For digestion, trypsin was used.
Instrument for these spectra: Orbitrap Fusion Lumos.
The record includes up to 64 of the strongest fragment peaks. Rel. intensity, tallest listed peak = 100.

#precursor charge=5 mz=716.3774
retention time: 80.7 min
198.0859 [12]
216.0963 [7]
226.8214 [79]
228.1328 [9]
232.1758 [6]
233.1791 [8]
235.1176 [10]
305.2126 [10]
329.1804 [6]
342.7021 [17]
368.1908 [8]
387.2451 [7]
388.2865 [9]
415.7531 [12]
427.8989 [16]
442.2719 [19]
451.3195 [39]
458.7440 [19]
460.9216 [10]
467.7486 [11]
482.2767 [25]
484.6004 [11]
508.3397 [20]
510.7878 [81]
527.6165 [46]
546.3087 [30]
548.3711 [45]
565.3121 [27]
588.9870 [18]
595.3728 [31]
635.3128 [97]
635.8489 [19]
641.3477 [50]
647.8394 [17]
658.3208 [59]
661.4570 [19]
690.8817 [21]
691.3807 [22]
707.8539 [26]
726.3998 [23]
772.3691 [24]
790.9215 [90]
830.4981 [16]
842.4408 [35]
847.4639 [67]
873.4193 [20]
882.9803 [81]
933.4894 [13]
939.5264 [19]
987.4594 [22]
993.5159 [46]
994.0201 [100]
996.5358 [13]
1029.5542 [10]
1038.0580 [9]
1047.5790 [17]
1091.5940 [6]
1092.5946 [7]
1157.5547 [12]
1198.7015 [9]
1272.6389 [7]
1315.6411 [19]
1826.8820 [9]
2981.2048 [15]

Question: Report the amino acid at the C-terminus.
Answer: R, that is, arginine.

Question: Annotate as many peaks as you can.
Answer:
635.31	y5
772.37	y6
873.42	y7
987.46	y8
1157.55	y10
1315.64	y12
658.32	y12^2+
707.85	y13^2+
442.27	b1
342.70	b3^2+
847.46	b4
467.75	b5^2+
1047.58	b6
641.35	b8^2+
427.90	b8^3+
690.88	b9^2+
460.92	b9^3+
726.40	b10^2+
484.60	b10^3+
790.92	b11^2+
527.62	b11^3+
565.31	b12^3+
882.98	b13^2+
588.99	b13^3+
939.53	b14^2+
996.54	b16^2+
458.74	b5-H2O^2+
1029.55	b6-H2O
1038.06	b17-H2O^2+
198.09	internal NT-H2O
216.10	internal NT
228.13	internal LN
235.12	internal PH
329.18	internal LNT
305.21	cleaved tag
691.38	b9^2+ 13C

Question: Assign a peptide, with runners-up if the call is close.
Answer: [TMTpro]-HIEYSLPHVAELALGGTAVGTGLNTHPEYAR (prob. 99%)

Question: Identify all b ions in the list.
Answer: b1, b3, b4, b5, b6, b8, b9, b10, b11, b12, b13, b14 and b16.

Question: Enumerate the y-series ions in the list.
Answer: y5, y6, y7, y8, y10, y12 and y13.

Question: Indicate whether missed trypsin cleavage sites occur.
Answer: None present.